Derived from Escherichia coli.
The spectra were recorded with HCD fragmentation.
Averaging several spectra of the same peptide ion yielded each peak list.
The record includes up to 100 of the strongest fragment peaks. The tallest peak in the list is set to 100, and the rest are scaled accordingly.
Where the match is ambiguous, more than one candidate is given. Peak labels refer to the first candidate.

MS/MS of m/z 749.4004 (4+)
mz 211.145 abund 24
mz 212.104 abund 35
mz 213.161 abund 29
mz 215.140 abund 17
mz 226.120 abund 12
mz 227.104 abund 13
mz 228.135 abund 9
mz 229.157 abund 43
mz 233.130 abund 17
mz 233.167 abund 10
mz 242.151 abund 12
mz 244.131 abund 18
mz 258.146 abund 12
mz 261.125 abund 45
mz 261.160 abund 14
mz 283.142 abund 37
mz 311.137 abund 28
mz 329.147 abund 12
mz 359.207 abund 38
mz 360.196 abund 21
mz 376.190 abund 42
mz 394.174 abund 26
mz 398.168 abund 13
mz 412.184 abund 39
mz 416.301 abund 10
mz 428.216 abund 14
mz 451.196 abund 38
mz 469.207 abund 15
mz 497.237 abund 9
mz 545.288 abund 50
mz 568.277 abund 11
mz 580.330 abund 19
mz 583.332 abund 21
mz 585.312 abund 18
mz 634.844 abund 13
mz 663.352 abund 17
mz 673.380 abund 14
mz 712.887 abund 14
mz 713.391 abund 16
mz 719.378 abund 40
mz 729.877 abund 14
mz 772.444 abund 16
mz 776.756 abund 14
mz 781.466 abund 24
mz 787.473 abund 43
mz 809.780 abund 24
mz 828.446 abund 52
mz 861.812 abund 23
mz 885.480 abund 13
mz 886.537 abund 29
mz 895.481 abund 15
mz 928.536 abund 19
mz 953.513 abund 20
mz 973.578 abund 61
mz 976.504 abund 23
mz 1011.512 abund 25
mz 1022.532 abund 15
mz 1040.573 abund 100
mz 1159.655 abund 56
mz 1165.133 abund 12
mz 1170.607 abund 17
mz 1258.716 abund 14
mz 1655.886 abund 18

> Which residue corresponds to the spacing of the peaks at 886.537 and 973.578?
Gap of 87.041 observed, consistent with residue mass 87.032 for serine (S).

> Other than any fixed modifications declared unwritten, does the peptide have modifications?
Reportable modification: yes; cyclisation to pyroglutamate on Q1.

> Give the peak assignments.
973.578 (y8), 1159.655 (y9), 828.446 (y14++), 545.288 (b12++), 787.473 (y6), 412.184 (b5), 451.196 (b6-H2O), 283.142 (a4), 212.104 (a3), 886.537 (y7), 311.137 (b4), 394.174 (b5-H2O), 1011.512 (b20++), 211.145 (int. IP), 809.780 (y21+++), 861.812 (y23+++), 953.513 (y16++), 580.330 (y9++), 1655.886 (y14), 469.207 (b6), 895.481 (y24+++), 776.756 (y20+++), 1258.716 (y10), 398.168 (int. PNGE), 258.146 (int. TGV), 568.277 (b7), 416.301 (y3), 497.237 (int. PNGEV)

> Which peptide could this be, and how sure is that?
* Q(pyro)AGATGVVTALHHIPNGEVWSVEEILKR - 99%

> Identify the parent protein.
Mannonate dehydratase (uxuA, P24215), residues 21 to 48.

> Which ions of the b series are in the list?
b4, b5, b6, b7, b12 and b20.